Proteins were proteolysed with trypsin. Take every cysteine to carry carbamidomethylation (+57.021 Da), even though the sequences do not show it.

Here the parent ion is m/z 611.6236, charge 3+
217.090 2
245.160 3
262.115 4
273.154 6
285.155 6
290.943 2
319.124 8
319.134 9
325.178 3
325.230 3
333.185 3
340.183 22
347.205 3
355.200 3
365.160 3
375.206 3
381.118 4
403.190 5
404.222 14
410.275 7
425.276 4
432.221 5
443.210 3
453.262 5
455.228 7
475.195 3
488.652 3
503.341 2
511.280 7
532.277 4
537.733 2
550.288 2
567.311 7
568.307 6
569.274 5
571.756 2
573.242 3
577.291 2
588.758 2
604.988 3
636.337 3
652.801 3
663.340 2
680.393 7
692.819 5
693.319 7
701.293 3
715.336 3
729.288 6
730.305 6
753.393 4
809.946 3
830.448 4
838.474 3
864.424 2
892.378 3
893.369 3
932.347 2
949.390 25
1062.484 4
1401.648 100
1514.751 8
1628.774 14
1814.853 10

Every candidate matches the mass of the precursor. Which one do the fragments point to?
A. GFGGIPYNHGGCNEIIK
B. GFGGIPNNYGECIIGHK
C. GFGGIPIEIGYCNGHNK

Candidate C: GFGGIPIEIGYCNGHNK.

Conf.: firm
Matched peaks: 1401.648 = y12, 949.390 = y8, 340.183 = int PIE, 1628.774 = y15, 319.134 = b4, 1514.751 = y13, 693.319 = y12-NH3++ M+1, 455.228 = y4, 692.819 = y12-NH3++, 569.274 = y5, 432.221 = b5, 262.115 = b3, 381.118 = int GYC, 1062.484 = y9, 753.393 = b8-H2O, 652.801 = y11++, 365.160 = y6++, 475.195 = y8++, 892.378 = y7, 932.347 = y8-NH3